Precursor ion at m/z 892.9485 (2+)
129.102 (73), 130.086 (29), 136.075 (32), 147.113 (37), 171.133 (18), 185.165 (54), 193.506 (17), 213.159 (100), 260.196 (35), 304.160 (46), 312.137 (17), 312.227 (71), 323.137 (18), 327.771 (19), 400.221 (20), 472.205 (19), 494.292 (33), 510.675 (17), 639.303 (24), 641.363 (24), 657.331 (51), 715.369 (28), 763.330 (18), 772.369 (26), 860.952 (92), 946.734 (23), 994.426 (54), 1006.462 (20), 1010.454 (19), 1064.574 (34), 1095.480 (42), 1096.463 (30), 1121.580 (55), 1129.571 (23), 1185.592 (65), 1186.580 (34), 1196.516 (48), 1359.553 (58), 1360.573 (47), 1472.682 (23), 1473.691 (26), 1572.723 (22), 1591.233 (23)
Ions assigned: {"147.113": "y1", "260.196": "y2", "494.292": "y4", "641.363": "y5", "1185.592": "y11", "772.369": "y14(2+)", "472.205": "b5", "657.331": "b7", "129.102": "y1-H2O", "130.086": "y1-NH3", "1064.574": "y10-CH4SO", "639.303": "b7-H2O", "860.952": "precursor-CH4SO(2+)", "136.075": "immonium Y"}
Sequences that fit:
  GAIDDKGPTM[Oxidation]AAFYALK (secure)
Mods: oxidation on M10; Molecular formula: C80H125N19O25S; Calculated mass: 1783.8815 Da; Precursor error: +0.5 ppm; Cleavages seen: 8 of 16; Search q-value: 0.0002; Protein: Dipeptidase PepV (BATR1942_12795, A0ABN3ZEQ4); Residues: 113-129; Stretches of unproven order: G1-I3, P8-A12, Y14-A15

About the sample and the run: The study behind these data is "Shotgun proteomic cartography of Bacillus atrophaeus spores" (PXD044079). Species of origin: Bacillus atrophaeus ATCC 9372. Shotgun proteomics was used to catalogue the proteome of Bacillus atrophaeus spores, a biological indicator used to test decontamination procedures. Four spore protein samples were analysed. Sample conditions: strain: ATCC 9372; material: spores; extract: SDS-PAGE single band, trypsin digest. Protein digestion was performed with trypsin. These spectra were measured on Q Exactive HF.